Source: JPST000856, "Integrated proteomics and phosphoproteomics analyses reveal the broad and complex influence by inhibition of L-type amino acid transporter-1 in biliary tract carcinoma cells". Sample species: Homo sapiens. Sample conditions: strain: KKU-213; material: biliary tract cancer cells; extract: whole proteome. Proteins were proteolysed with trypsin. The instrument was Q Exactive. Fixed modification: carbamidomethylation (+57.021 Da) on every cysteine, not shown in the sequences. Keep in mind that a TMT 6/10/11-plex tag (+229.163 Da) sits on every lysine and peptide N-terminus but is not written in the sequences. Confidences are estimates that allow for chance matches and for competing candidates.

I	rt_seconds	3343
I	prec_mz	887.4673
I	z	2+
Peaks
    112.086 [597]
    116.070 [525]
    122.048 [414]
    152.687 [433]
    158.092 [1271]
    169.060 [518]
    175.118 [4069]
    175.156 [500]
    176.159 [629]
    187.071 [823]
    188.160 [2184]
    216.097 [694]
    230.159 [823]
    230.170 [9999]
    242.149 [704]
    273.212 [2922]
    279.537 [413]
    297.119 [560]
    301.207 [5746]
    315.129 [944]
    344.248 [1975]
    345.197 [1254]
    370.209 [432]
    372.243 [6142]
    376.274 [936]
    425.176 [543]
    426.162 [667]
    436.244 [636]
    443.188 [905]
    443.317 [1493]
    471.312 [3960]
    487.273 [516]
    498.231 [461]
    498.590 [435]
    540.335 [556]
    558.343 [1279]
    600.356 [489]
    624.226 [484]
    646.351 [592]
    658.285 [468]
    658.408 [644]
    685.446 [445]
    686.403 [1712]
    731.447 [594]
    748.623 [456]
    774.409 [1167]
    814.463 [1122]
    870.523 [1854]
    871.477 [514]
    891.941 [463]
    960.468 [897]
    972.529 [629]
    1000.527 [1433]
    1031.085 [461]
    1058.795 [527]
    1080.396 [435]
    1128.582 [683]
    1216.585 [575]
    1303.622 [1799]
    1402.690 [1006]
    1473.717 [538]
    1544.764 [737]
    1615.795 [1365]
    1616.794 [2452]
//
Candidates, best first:
- AAVSQQGEQLQTER: very high, 99%
Mass error: -1.1 ppm; Explained intensity: 72%; Cleavages seen: 10 of 13; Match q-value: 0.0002; Source protein: FYVE and coiled-coil domain-containing protein 1 (FYCO1, Q9BQS8); Position in protein: 265-278; Observed mass: 1772.920 Da; Order taken from the database: L10-E13
Interpreted peaks: 112.086 = R-NH3 immonium, 158.092 = y1-NH3, 169.060 = internal GE-H2O, 175.118 = y1, 187.071 = internal GE, 216.097 = internal SQ, 230.170 = whole tag, 242.149 = internal QL, 273.212 = a1, 297.119 = internal QGE-H2O, 301.207 = b1, 315.129 = internal QGE, 344.248 = a2, 370.209 = internal QLQ, 372.243 = b2, 443.188 = internal QQGE, 443.317 = a3, 471.312 = b3, 540.335 = b4-H2O, 558.343 = b4, 646.351 = y5, 658.408 = a5, 686.403 = b5, 774.409 = y6, 814.463 = b6, 871.477 = b7, 960.468 = y8, 972.529 = a8, 1000.527 = b8, 1128.582 = b9, 1216.585 = y10, 1303.622 = y11, 1402.690 = y12, 1473.717 = y13